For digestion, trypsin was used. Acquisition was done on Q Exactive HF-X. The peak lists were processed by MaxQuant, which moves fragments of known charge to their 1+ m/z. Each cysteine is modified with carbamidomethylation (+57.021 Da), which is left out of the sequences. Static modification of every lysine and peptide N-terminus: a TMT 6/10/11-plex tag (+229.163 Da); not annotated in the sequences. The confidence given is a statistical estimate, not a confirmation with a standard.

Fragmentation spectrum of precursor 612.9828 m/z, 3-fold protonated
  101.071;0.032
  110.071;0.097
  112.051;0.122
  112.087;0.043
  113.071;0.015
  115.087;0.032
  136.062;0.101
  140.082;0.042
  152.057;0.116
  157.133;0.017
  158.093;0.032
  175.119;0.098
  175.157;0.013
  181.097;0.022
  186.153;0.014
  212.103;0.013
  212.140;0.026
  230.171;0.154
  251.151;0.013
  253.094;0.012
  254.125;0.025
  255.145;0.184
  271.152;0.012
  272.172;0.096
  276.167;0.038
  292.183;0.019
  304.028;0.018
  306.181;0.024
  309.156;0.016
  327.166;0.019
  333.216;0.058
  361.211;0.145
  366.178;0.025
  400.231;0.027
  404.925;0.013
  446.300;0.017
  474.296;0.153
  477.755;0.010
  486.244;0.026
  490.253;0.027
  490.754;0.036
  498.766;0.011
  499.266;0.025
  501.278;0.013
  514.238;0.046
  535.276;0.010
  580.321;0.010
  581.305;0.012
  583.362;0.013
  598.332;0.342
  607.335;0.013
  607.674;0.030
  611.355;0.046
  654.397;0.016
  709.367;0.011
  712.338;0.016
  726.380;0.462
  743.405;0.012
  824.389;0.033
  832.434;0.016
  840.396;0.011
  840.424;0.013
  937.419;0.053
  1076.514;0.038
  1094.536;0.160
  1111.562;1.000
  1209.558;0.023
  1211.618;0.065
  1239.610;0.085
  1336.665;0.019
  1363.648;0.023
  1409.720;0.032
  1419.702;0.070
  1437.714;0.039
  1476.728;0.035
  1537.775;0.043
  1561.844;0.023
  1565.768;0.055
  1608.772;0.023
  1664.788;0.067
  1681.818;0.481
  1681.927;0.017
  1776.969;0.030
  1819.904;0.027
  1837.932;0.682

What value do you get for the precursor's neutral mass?
M = (m/z − 1.00728) × 3 = 1835.927 Da.

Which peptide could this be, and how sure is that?
MLHDNRNEPTQPR
Estimated probability: 0.99

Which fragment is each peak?
175.119 y1 +R | 272.172 y2 +P | 400.231 y3 +Q | 501.278 y4 +T | 598.332 y5 +P | 499.266 y8(2+) +RNE | 1111.562 y9 +N | 1363.648 y11 +HD | 1476.728 y12 +L | 361.211 b1 +M | 474.296 b2 +L | 611.355 b3 +H | 306.181 b3(2+) | 726.380 b4 +D | 840.424 b5 +N | 498.766 b6(2+) +R | 1239.610 b8 +NE | 1336.665 b9 +P | 1437.714 b10 +T | 1565.768 b11 +Q | 158.093 y1-NH3 | 255.145 y2-NH3 | 580.321 y5-H2O | 581.305 y5-NH3 | 709.367 y6-H2O | 824.389 y7-NH3 | 490.754 y8-NH3(2+) | 1094.536 y9-NH3 | 1209.558 y10-NH3 | 490.253 b6-NH3(2+) | 1419.702 b10-H2O | 333.216 a1 | 446.300 a2 | 583.362 a3 | 1211.618 a8 | 1409.720 a10 | 1537.775 a11 | 251.151 int(LH) | 253.094 int(HD) | 271.152 int(NR) | 309.156 int(PTQ-H2O) | 327.166 int(PTQ) | 366.178 int(LHD) | 514.238 int(NRNE) | 101.071 Q immonium | 110.071 H immonium | 112.087 R-NH3 immonium | 230.171 whole tag

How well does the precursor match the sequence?
Since the calculated m/z is 612.9827, the error works out to +0.1 ppm.

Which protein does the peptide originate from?
PDZ and LIM domain protein 3 (PDLIM3, Q53GG5), residues 236 to 248.

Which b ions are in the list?
b1, b2, b3, b4, b5, b6, b8, b9, b10 and b11.

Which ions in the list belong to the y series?
y1, y2, y3, y4, y5, y8, y9, y11 and y12.